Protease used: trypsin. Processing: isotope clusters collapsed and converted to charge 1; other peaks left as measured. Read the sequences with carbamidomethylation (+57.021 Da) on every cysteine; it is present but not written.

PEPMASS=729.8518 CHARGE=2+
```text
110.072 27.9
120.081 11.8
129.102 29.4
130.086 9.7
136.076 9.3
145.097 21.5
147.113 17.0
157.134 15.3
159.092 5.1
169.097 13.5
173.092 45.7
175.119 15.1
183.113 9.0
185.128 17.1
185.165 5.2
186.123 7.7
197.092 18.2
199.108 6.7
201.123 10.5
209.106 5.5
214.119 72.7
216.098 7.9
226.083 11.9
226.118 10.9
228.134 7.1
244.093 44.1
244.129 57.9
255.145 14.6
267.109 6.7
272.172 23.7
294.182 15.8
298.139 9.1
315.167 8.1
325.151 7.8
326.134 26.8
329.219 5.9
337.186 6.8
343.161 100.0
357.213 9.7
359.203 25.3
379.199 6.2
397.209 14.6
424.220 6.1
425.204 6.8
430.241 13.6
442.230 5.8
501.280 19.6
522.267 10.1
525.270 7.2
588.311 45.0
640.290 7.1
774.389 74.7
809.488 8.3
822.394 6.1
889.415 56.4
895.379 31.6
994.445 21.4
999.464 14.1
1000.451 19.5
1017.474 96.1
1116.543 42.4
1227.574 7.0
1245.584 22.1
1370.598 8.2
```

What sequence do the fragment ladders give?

Since the precursor at m/z 729.8518 has charge 2+, its neutral mass is 1457.689 Da.

Take water plus a proton (19.018) as the start and read the y series from the C-terminus:
y1 175.119: +156.101 = R
y2 272.172: +97.053 = P
y3 359.203: +87.031 = S
y4 430.241: +71.038 = A
y5 501.280: +71.039 = A
y6 588.311: +87.031 = S
y7 774.389: +186.078 = W
y8 889.415: +115.026 = D
y9 1017.474: +128.059 = Q
y10 1116.543: +99.069 = V
y11 1245.584: +129.041 = E
Gap between the last y ion and the whole peptide (MH+): 213.11 = possibly G + R, or N + V

b fragments, read from the N-terminus, starting with one proton (1.007):
b2 214.119: +213.112 = possibly G + R, or N + V
b3 343.161: +129.042 = E
b4 442.230: +99.069 = V

So far the sequence reads <213.112>EVQDWSAASPR, with masses in place of the unread parts.

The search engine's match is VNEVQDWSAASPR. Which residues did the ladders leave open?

213.112 Da is VN, whose residues add up to 213.111.
Whole peptide: calculated 1457.690 Da, measured 1457.689.

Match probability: 99%
Peak labels: immonium W 159.092, y1 175.119, a2 186.123, b2-NH3 197.092, b2 214.119, int. NE-CO 216.098, int. NE-H2O 226.083, int. VQ 228.134, int. NE 244.093, y2-NH3 255.145, y2 272.172, a3 315.167, b3-H2O 325.151, b3-NH3 326.134, b3 343.161, y3 359.203, b4-H2O 424.220, b4-NH3 425.204, y4 430.241, b4 442.230, y5 501.280, y6 588.311, y7 774.389, y8 889.415, y9-H2O 999.464, y9-NH3 1000.451, y9 1017.474, y10 1116.543, y11-H2O 1227.574, y11 1245.584